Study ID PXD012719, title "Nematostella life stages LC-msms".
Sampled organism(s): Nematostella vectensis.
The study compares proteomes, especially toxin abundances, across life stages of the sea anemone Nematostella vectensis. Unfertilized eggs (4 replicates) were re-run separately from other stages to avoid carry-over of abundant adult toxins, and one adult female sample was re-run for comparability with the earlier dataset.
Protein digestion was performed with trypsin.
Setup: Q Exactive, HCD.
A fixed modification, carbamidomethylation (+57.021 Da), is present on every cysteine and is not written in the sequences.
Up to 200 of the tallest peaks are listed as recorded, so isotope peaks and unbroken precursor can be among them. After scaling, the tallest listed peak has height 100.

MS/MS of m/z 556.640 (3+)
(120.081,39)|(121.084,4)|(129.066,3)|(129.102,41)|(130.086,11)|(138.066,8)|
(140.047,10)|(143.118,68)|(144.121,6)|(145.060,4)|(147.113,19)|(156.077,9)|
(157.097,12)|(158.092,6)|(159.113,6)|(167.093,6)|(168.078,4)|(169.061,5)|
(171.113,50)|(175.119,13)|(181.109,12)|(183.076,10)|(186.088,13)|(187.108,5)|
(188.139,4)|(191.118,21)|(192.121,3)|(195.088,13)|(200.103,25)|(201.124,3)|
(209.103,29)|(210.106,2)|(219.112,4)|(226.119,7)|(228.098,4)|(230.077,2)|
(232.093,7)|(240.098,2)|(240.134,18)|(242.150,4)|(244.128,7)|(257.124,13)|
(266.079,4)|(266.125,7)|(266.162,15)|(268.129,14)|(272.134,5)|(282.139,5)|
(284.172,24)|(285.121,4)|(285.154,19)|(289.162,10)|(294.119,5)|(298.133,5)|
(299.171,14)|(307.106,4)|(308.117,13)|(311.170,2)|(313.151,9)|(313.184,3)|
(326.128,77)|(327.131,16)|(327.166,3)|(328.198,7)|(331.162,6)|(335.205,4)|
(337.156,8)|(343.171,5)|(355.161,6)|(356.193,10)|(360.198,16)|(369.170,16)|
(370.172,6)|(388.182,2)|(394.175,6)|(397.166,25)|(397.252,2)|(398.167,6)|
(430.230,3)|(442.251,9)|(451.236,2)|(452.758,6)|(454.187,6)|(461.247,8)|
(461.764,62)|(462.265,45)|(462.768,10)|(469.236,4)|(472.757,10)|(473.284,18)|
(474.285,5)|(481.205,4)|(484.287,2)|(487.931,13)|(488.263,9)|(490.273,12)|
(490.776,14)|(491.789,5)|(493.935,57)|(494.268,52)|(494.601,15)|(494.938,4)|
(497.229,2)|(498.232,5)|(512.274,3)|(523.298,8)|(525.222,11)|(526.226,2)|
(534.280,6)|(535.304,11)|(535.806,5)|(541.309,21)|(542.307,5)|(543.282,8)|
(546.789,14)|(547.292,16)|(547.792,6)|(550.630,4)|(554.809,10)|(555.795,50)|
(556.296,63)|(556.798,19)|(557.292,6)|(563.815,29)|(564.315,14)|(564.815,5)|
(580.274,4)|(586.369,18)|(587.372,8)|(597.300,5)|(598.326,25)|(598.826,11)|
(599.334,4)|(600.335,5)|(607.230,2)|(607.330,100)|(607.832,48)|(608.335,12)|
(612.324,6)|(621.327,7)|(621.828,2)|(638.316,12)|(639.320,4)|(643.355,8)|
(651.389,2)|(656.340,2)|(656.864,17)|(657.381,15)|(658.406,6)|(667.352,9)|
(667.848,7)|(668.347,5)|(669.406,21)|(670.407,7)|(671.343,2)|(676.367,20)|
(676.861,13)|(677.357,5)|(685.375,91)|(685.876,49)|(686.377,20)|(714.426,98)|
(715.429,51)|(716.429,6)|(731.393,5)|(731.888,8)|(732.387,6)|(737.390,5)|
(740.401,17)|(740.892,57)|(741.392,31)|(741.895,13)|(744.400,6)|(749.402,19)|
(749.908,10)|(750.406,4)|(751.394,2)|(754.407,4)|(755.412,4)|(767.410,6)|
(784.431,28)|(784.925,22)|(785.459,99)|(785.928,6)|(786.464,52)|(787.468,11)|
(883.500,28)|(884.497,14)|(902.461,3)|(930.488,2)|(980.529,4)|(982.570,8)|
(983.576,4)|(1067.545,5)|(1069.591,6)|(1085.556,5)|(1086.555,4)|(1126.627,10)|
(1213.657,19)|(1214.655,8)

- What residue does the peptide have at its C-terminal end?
  The residue is lysine (K).

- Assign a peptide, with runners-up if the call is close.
  VAQGVSGSVVDKGSIHK 99%

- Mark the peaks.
  147.113 y1, 284.172 y2, 397.252 y3, 484.287 y4, 541.309 y5, 669.406 y6, 335.205 y6^2, 784.431 y7, 883.500 y8, 442.251 y8^2, 982.570 y9, 491.789 y9^2, 1069.591 y10, 535.304 y10^2, 1126.627 y11, 563.815 y11^2, 1213.657 y12, 607.330 y12^2, 656.864 y13^2, 685.375 y14^2, 749.402 y15^2, 171.113 b2, 299.171 b3, 356.193 b4, 129.102 y1-18, 130.086 y1-17, 266.162 y2-18, 523.298 y5-18, 651.389 y6-18, 554.809 y11-18^2, 598.326 y12-18^2, 676.367 y14-18^2, 740.401 y15-18^2, 740.892 y15-17^2, 767.410 b9-18, 143.118 a2, 328.198 a4, 226.119 int. GVS-18, 232.093 int. SGS, 244.128 int. GVS, 257.124 int. AQG, 285.154 int. QGV, 331.162 int. VSGS, 388.182 int. DKGS, 144.121 a2 M+1, 535.806 y10^2 M+1, 564.315 y11^2 M+1, 564.815 y11^2 M+2, 598.826 y12-18^2 M+1, 607.832 y12^2 M+1, 608.335 y12^2 M+2, 670.407 y6 M+1, 685.876 y14^2 M+1, 686.377 y14^2 M+2, 741.392 y15-17^2 M+1, 741.895 y15-17^2 M+2, 749.908 y15^2 M+1, 750.406 y15^2 M+2, 884.497 y8 M+1, 983.576 y9 M+1, 1214.655 y12 M+1

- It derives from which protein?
  Inosine-5'-monophosphate dehydrogenase (NEMVEDRAFT_v1g177384, A7RG06), residues 439 to 455.

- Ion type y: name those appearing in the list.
  y1, y2, y3, y4, y5, y6, y7, y8, y9, y10, y11, y12, y13, y14 and y15.

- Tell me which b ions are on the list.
  b2, b3 and b4.